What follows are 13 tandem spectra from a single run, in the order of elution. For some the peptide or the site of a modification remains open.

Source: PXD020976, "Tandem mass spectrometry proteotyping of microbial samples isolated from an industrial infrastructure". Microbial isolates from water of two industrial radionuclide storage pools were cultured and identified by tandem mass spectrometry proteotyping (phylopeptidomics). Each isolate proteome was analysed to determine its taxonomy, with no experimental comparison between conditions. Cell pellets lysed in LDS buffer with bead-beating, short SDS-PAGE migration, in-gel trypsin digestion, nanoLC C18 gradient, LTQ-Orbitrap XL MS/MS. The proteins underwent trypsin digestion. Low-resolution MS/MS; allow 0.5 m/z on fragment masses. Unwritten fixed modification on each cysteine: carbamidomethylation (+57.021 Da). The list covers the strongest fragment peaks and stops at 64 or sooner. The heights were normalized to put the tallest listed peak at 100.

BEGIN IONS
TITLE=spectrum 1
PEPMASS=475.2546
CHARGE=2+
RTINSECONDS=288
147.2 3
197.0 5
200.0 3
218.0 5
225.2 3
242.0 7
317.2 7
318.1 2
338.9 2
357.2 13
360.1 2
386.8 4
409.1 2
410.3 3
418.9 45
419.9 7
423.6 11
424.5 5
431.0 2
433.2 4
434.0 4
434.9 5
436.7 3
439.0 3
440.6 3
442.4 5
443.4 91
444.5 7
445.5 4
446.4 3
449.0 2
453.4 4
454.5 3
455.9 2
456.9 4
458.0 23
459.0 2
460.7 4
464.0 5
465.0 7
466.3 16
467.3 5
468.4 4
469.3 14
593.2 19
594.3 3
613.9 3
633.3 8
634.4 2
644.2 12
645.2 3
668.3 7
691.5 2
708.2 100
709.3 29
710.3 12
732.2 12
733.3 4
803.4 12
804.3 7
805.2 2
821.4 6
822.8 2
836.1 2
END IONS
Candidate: LKDM[Oxidation]EVAK
Reliability: secure
Other contenders: none found
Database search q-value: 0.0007
Precursor neutral mass: 948.495 Da
What each peak is:
y6: 708.2
y7^2: 418.9
y6 13C: 709.3
y5: 593.2
precursor-H2O^2: 466.3
b3: 357.2
b7: 803.4
b6: 732.2
b5: 633.3
b7 13C: 804.3
y3: 317.2
y2: 218.0
b6 13C: 733.3
b2-NH3: 225.2
y5 13C: 594.3
b5 13C: 634.4

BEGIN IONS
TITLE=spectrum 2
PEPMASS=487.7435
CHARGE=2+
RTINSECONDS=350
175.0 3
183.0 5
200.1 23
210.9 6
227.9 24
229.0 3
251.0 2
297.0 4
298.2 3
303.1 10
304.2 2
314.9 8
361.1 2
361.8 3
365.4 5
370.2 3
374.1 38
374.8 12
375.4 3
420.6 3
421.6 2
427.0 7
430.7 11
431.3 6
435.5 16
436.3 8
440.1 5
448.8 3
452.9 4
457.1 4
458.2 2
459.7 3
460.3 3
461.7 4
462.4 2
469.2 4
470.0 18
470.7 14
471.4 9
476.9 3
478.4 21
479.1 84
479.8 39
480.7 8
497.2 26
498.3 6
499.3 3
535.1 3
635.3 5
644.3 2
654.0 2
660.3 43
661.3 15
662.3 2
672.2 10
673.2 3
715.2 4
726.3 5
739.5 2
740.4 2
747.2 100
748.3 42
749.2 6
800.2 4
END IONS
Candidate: NLSYGHQR
Reliability: secure
Other contenders: none found
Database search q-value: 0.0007
Precursor neutral mass: 973.472 Da
What each peak is:
y6: 747.2
precursor-H2O^2: 479.1
y5: 660.3
y6 13C: 748.3
y6^2: 374.1
y4: 497.2
b2: 227.9
a2: 200.1
y5 13C: 661.3
y7^2: 430.7
b6: 672.2
y2: 303.1
b3: 314.9
b2-NH3: 210.9
y4 13C: 498.3
y3: 440.1
b3-H2O: 297.0
b7: 800.2
b6 13C: 673.2
b5: 535.1
y1: 175.0

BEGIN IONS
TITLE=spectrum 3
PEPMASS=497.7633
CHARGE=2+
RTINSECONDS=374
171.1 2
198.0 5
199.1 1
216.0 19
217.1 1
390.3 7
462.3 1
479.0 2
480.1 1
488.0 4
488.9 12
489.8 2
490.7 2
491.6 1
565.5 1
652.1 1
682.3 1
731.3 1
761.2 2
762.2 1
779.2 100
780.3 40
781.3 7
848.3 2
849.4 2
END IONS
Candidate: SKPTFSAEK
Reliability: probable
Other contenders: none found
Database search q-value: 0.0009
Precursor neutral mass: 993.512 Da
What each peak is:
y7: 779.2
y7 13C: 780.3
b2: 216.0
precursor-H2O^2: 488.9
y7^2: 390.3
b2-H2O: 198.0
b8: 848.3

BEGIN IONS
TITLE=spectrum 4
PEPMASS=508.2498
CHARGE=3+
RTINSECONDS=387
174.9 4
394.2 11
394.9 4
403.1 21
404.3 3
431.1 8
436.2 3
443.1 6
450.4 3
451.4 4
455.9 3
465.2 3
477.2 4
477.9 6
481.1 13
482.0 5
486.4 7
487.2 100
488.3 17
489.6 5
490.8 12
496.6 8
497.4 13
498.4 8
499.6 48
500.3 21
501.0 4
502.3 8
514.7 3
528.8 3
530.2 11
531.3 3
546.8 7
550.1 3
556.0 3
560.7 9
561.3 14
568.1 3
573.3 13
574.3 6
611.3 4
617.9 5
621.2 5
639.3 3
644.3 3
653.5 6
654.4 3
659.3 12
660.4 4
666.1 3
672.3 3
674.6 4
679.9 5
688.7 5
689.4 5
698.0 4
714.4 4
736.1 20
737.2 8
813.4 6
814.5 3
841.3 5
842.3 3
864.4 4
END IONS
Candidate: MRDM[Oxidation]ADKEVAAAAK
Reliability: favoured
Other contenders: M[Oxidation]RDMADKEVAAAAK, outside chance
Precursor neutral mass: 1521.728 Da
What each peak is (top candidate):
y10^2: 487.2
b3: 403.1
b6: 736.1
b8^2: 497.4
b10-H2O^2: 573.3
y7: 659.3
y6: 530.2
y8^2: 394.2
y11^2: 560.7
precursor-H2O^3: 502.3
b6 13C: 737.2
y5: 431.1
b5: 621.2
b7: 864.4
y7 13C: 660.4
b3 13C: 404.3
y6 13C: 531.3
b4: 550.1

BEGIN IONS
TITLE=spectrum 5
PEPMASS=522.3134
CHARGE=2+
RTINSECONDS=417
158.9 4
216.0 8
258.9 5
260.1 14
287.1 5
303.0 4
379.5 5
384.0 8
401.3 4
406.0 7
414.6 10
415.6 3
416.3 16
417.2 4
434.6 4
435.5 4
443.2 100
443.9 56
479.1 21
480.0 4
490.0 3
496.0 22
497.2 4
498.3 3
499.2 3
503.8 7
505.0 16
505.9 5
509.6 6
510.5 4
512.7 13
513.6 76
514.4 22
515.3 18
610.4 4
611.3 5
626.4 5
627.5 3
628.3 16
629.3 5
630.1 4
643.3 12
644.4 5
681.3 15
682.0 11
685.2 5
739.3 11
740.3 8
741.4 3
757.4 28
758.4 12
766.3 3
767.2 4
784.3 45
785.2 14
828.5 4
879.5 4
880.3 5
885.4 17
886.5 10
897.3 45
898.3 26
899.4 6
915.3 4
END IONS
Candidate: SAGANKVGVIK
Reliability: secure
Other contenders: none found
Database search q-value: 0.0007
Precursor neutral mass: 1042.612 Da
What each peak is:
y9^2: 443.2
precursor-H2O^2: 513.6
b9: 784.3
b10: 897.3
y7: 757.4
b10 13C: 898.3
y10^2: 479.1
y9: 885.4
b7: 628.3
y4: 416.3
b9 13C: 785.2
y2: 260.1
y6: 643.3
y7 13C: 758.4
y8^2: 414.6
y9 13C: 886.5
b3: 216.0
b5-NH3: 384.0
b10-NH3: 880.3
b8: 685.2
y6-NH3: 626.4
b7 13C: 629.3
b7-NH3: 611.3
b4: 287.1
y6 13C: 644.4
b10-H2O: 879.5
b2: 158.9
y4 13C: 417.2
b9-NH3: 767.2
y8: 828.5
b7-H2O: 610.4
b5: 401.3
b9-H2O: 766.3

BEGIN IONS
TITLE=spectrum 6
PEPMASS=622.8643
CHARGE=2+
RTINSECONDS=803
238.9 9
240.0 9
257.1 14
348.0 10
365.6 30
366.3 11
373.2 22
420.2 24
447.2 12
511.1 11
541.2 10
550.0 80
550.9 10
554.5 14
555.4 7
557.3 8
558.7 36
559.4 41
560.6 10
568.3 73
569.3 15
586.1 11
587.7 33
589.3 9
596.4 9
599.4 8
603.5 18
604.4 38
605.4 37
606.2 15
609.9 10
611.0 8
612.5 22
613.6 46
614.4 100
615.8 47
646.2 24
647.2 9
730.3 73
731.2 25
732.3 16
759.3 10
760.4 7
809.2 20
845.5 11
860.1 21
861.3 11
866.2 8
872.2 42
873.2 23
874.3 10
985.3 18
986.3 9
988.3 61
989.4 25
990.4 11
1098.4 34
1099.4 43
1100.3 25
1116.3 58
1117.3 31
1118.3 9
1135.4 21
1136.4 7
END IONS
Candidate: KQGATLSADLLK
Reliability: secure
Other contenders: none found
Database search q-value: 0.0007
Precursor neutral mass: 1243.714 Da
What each peak is:
y10: 988.3
y11: 1116.3
precursor-H2O^2: 613.6
b9: 872.2
y5: 559.4
y11^2: 558.7
b11: 1098.4
y11 13C: 1117.3
y10 13C: 989.4
y6: 646.2
b9 13C: 873.2
y3: 373.2
y8: 860.1
b10: 985.3
b2: 257.1
y8 13C: 861.3
y5 13C: 560.6
y7: 759.3
b10 13C: 986.3
b2-NH3: 240.0
y6 13C: 647.2
b2-H2O: 238.9

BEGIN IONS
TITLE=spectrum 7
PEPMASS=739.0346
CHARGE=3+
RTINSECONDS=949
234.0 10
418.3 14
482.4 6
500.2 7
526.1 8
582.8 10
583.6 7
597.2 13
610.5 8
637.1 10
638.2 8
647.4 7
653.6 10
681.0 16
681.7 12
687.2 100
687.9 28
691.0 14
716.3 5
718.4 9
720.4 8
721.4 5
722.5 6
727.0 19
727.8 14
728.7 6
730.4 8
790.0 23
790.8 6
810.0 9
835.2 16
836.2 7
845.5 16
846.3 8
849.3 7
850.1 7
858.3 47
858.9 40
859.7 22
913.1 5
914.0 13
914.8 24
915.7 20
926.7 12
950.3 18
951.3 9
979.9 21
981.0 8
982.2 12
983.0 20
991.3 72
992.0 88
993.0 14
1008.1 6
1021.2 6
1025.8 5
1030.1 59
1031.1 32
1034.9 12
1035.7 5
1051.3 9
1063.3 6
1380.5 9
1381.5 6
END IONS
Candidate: GVTEIHVVSETLDTHAYESK
Reliability: secure
Other contenders: none found
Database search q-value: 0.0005
Precursor neutral mass: 2214.082 Da
What each peak is:
y18^3: 687.2
b18^2: 991.3
y18^2: 1030.1
y15^2: 858.3
y16^2: 914.8
y14^2: 790.0
y17^2: 979.9
y8: 950.3
y7 or b8: 835.2
b16^2: 845.5
b8^2 or y7^2: 418.3
b13^2 or y12^2: 691.0
y5: 597.2
b13-H2O^2 or y12-H2O^2: 681.7
b18-H2O^2: 982.2
b19^2: 1034.9
b17^2: 926.7
y10^2: 582.8
y2: 234.0
b6: 637.1
y12 or b13: 1380.5
b10: 1051.3
y8 13C: 951.3
b15^2: 810.0
y4: 526.1
y16^3: 610.5
b5: 500.2
y15-H2O^2: 849.3
y9: 1063.3
y6-H2O: 716.3
b19-H2O^2: 1025.8

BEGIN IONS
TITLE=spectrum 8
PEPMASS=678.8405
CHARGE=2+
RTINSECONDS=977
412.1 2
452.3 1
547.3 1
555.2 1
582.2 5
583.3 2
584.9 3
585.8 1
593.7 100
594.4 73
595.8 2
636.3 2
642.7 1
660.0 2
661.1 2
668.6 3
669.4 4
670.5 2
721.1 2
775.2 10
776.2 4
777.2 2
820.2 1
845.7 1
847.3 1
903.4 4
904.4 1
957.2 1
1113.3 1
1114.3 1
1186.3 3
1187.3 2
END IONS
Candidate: AVPWQPMSAGQGK
Reliability: probable
Other contenders: none found
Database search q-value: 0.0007
Precursor neutral mass: 1355.666 Da
What each peak is:
y11^2: 593.7
y8: 775.2
b5: 582.2
y8 13C: 776.2
y9: 903.4
y11-H2O^2: 584.9
y11: 1186.3
b5 13C: 583.3
y11 13C: 1187.3
y9 13C: 904.4

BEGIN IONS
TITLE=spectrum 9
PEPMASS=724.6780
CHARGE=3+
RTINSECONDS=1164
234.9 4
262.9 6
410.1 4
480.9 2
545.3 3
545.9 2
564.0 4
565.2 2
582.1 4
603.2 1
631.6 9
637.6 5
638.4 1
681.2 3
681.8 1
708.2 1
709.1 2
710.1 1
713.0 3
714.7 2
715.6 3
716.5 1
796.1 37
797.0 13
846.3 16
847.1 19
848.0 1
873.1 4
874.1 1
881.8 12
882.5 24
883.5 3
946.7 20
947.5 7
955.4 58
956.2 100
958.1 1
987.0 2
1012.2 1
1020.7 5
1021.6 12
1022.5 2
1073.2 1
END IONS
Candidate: MMFATPCEDYKVNPVLEK
Reliability: probable
Other contenders: none found
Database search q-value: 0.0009
Precursor neutral mass: 2171.012 Da
What each peak is:
y16^2: 955.4
y13^2: 796.1
y16-H2O^2 or y16-NH3^2: 946.7
y14^2: 846.3
y15^2: 881.8
y16-H2O^3 or y16-NH3^3: 631.6
b2: 262.9
y17^2: 1020.7
b5-H2O: 564.0
a2: 234.9
b5: 582.1
b3: 410.1
y9^2: 545.3
b4: 480.9
b5-H2O 13C: 565.2

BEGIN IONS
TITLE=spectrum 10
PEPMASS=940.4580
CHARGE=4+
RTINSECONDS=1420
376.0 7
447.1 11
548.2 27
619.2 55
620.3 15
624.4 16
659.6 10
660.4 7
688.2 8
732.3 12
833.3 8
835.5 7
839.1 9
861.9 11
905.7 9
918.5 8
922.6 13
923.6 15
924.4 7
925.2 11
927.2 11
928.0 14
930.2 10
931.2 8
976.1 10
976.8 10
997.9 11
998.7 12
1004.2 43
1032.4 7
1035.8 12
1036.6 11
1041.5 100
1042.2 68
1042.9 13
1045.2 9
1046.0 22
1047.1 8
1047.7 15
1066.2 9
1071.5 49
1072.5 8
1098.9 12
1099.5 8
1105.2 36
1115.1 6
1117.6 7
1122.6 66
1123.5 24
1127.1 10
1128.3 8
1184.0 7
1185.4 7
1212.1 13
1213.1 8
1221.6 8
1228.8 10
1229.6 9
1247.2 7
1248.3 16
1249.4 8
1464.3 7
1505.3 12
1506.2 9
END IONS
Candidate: LGREWSLGANYAGGPFSVGAVYDQSNQTTIATADNK
Reliability: probable
Other contenders: none found
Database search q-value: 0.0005
Precursor neutral mass: 3757.803 Da
What each peak is:
y20^2: 1041.5
y6: 619.2
y5: 548.2
b21^2: 1046.0
b11^2 or b5-H2O: 624.4
y6 13C: 620.3
y24-H2O^2: 1212.1
y7: 732.3
b29-H2O^2: 1505.3
y19^2: 998.7
y4: 447.1
b22^2: 1127.1
b16^2: 839.1
y8: 833.3
y15^2: 835.5
y3: 376.0

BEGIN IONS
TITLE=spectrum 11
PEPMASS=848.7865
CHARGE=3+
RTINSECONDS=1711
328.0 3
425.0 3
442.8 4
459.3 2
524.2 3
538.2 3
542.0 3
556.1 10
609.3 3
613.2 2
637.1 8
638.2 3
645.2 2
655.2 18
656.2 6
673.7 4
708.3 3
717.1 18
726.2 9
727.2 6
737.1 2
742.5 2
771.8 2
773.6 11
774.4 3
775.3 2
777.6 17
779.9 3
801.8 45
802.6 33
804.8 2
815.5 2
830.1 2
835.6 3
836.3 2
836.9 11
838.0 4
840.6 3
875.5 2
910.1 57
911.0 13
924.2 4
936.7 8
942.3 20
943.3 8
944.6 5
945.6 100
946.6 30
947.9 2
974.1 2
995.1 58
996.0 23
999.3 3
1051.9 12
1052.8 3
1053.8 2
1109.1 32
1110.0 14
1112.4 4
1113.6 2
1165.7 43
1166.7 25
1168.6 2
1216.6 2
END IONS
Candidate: TLIDLVAESGISELEVTEGEGKVR
Reliability: secure
Other contenders: none found
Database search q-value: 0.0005
Precursor neutral mass: 2543.338 Da
What each peak is:
y18^2: 945.6
y19^2: 995.1
y17^2: 910.1
y15^2: 801.8
y22^2: 1165.7
y21^2: 1109.1
b9: 942.3
y13^2: 717.1
b6: 655.2
y20^2: 1051.9
y16-NH3^2 or y16-H2O^2: 836.9
y14^2: 773.6
b5: 556.1
b7: 726.2
b6-H2O: 637.1
y18-H2O^2 or y18-NH3^2: 936.7
b9 13C: 943.3
b7 13C: 727.2
b6 13C: 656.2
b11: 1112.4
b5-H2O: 538.2
b10: 999.3
y7: 774.4
b6-H2O 13C: 638.2
b4-H2O: 425.0
b3: 328.0
y6: 645.2

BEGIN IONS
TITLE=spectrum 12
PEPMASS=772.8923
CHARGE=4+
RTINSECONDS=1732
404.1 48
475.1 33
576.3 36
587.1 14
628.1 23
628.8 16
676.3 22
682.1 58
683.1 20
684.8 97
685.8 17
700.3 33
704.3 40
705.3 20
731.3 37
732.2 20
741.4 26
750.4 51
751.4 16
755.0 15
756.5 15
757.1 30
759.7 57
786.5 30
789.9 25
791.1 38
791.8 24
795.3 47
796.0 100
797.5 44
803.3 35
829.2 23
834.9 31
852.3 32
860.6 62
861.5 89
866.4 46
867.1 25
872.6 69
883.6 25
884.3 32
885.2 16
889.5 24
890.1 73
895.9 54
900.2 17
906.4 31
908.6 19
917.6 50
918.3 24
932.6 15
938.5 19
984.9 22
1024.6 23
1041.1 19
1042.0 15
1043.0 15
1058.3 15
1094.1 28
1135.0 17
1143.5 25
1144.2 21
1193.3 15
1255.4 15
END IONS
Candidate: EAATTLIGQGVDVLMQNTDSAAVVQTAQEK
Reliability: probable
Other contenders: none found
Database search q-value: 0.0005
Precursor neutral mass: 3087.540 Da
What each peak is:
b15^2: 750.4
y17^2: 917.6
y3: 404.1
y15^2: 795.3
y6: 704.3
y14^2: 731.3
y5: 576.3
y7: 803.3
b7: 700.3
y4: 475.1
b22^2: 1094.1
b15-H2O^2: 741.4
b23^2: 1143.5
y19^2: 1024.6
y6 13C: 705.3
b24^2: 1193.3
b6: 587.1

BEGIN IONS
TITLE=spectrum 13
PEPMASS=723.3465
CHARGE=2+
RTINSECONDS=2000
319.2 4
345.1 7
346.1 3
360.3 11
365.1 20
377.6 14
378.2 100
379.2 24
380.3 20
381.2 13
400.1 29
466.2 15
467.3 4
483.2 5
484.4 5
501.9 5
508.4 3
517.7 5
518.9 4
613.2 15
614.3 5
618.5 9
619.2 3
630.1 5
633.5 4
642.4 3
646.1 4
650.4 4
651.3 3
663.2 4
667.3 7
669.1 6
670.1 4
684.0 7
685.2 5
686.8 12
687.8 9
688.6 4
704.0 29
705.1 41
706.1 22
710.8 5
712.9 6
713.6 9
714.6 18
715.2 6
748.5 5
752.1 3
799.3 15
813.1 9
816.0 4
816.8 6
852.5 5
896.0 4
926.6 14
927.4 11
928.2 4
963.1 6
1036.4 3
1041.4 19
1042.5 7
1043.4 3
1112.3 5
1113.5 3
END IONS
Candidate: YGLANQDAFFSGR
Reliability: secure
Other contenders: none found
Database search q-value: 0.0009
Precursor neutral mass: 1444.678 Da
What each peak is:
y7^2: 400.1
y9: 1041.4
precursor-H2O^2: 714.6
y7: 799.3
y4: 466.2
y5: 613.2
y6-NH3: 667.3
y9 13C: 1042.5
y5 13C: 614.3
y10: 1112.3
y3: 319.2
y4 13C: 467.3
y10 13C: 1113.5